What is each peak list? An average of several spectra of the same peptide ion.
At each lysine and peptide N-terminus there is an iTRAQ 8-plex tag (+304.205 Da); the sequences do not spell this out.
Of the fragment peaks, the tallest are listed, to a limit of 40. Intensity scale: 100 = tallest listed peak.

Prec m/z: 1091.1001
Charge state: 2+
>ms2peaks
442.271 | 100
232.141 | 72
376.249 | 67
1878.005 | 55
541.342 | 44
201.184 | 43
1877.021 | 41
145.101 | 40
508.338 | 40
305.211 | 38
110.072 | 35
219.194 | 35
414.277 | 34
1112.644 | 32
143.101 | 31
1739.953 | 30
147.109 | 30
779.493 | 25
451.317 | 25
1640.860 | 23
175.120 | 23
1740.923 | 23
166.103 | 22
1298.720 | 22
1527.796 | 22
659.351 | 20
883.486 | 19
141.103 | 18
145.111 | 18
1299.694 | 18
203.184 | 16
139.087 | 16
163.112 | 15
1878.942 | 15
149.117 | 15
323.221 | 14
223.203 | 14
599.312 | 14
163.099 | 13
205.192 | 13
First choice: HVINDADQIIVALQDGR
Conf.: very high, 99%
Modifications: only the fixed ones
Share of listed intensity explained: 44%
Protein's organism: Escherichia coli
Ion assignments: y1 at 175.120, y2 at 232.141, y6 at 659.351, y10 at 1112.644, y12 at 1298.720, y14 at 1527.796, y15 at 1640.860, y16 at 1739.953, b1 at 442.271, b2 at 541.342, b5 at 883.486, b8^2+ at 599.312, a1 at 414.277, Imm-H at 110.072, tag ion at 305.211

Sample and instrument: Derived from Escherichia coli. The fragments were produced by HCD.